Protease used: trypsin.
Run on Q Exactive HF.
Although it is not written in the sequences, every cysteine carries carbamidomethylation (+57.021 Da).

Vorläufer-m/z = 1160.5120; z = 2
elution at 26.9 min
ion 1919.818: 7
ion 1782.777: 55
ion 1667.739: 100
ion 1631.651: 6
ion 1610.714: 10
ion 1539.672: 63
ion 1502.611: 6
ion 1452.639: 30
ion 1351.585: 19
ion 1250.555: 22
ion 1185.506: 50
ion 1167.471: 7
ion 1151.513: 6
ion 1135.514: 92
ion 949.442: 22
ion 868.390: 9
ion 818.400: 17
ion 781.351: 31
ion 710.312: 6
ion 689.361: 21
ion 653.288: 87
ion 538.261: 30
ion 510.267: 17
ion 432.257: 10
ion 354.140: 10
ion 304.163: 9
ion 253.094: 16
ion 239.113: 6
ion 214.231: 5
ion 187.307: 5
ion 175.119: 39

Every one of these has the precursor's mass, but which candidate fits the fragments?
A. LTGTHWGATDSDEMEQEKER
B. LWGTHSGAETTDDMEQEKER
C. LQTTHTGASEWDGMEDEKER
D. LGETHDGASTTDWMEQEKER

Candidate D. Matched b and y fragment ions: 9 for A, 8 for B, 3 for C and 23 for D.

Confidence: firm
Ion assignments: {"y1": 175.119, "y2": 304.163, "y3": 432.257, "y5": 689.361, "y6": 818.400, "y7": 949.442, "y8": 1135.514, "y9": 1250.555, "y10": 1351.585, "y11": 1452.639, "y12": 1539.672, "y13": 1610.714, "y14": 1667.739, "y15": 1782.777, "y16": 1919.818, "b5": 538.261, "b6": 653.288, "b7": 710.312, "b8": 781.351, "b9": 868.390, "b12": 1185.506, "b14": 1502.611, "b15": 1631.651, "b12-18": 1167.471, "a5": 510.267, "precursor-18^2+": 1151.513, "int(TH)": 239.113, "int(HD)": 253.094, "int(THD)": 354.140}